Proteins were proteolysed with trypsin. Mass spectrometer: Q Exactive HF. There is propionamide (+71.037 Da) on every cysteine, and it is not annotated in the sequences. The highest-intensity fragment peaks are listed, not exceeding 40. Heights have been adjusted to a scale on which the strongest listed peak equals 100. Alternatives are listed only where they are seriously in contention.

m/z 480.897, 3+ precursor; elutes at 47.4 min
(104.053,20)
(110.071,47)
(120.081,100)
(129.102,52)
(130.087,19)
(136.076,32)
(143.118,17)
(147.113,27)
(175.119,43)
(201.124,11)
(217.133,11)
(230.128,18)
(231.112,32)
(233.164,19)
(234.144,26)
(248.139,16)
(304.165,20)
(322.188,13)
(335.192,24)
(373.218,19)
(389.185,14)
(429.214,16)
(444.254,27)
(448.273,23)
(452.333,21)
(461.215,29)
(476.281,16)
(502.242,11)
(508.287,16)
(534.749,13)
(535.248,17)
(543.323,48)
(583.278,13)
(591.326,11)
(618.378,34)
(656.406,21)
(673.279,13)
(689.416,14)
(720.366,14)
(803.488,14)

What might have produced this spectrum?
QFPFHEM[Oxidation]FVSR (prob. 99%)

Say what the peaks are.
175.119 y1, 508.287 y4, 461.215 y7 2+, 534.749 y8 2+, 583.278 y9 2+, 389.185 y9 3+, 591.326 y5-CH4SO, 720.366 y6-CH4SO, 429.214 y7-CH4SO 2+, 502.242 b4-H2O, 248.139 a2, 104.053 M immonium, 110.071 H immonium, 120.081 F immonium, 535.248 y8 2+ M+1